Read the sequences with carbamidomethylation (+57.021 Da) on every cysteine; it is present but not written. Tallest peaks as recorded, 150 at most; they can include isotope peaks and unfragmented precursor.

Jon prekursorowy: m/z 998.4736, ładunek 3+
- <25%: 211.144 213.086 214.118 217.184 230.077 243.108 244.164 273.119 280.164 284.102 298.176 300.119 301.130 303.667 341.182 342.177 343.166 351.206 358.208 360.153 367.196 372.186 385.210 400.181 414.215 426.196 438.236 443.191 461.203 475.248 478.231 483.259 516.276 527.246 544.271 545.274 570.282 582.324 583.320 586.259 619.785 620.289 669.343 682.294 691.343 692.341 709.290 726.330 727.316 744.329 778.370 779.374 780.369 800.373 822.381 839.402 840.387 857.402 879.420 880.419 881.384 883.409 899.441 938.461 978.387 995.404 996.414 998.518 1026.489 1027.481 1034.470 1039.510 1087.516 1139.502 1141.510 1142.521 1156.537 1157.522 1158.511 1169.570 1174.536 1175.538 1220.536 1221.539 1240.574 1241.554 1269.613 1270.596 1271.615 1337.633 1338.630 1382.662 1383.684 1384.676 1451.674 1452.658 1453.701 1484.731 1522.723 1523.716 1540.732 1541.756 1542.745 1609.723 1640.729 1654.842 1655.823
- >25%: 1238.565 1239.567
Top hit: WNLGDGTITESPISANVPDFTSFGENPK (confidence 0.99)
Monoisotopic mass: 2992.4090 Da
Error: -3.4 ppm
Intensity explained: 73%
Bond coverage: 20 of 27
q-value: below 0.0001
Taxon: Streptococcus mutans
Residues whose order the peaks leave open: W1-N2, G4-D5, G6-T7, T9-E10, P12-I13, G24-E25, P27-K28
Ion assignments:
* 1238.565 = y11
* 1239.567 = y11 iso1
* 1026.489 = y9
* 1240.574 = y11 iso2
* 778.370 = y7
* 213.086 = internal PD
* 879.420 = y8
* 358.208 = y3
* 301.130 = b2
* 544.271 = y5
* 280.164 = internal SPI-H2O
* 1141.510 = y10
* 483.259 = internal PISAN
* 284.102 = b2-NH3
* 1156.537 = b11-H2O
* 244.164 = y2
* 691.343 = y6
* 619.785 = y11++
* 360.153 = internal PDF
* 840.387 = b8-NH3
* 1174.536 = b11
* 273.119 = internal SAN
* 1451.674 = y13
* 582.324 = internal PISANV
* 1338.630 = y26-NH3++
* 857.402 = b8
* 1384.676 = b13
* 1157.522 = b11-NH3
* 214.118 = internal NV
* 414.215 = b3
* 341.182 = y3-NH3
* 1142.521 = y10 iso1
* 298.176 = internal SPI
* 779.374 = y7 iso1
* 839.402 = b8-H2O
* 1175.538 = b11 iso1
* 880.419 = y8 iso1
* 1221.539 = y11-NH3
* 1087.516 = b10
* 1337.633 = y12
* 744.329 = b7
* 545.274 = y5 iso1
* 1453.701 = b14-H2O
* 426.196 = internal NVPD
* 620.289 = y11++ iso1
* 461.203 = internal PDFT
* 211.144 = internal PI
* 1609.723 = y15
* 1220.536 = y11-H2O
* 372.186 = internal SANV
* 1522.723 = y14
* 400.181 = internal NLGD
* 692.341 = y6 iso1
* 385.210 = internal SPIS
* 586.259 = b5
* 726.330 = y13++
* 527.246 = y5-NH3
* 230.077 = internal GDG

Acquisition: Organism(s): Streptococcus mutans serotype C. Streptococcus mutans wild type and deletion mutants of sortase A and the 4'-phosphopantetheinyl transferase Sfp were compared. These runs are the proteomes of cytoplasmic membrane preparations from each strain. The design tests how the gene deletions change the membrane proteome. Experimental condition: material: cytoplasmic membrane; medium: Terleckyj defined medium; genotype: wild type. Digestion: trypsin. Mass spectrometer used: Q Exactive HF.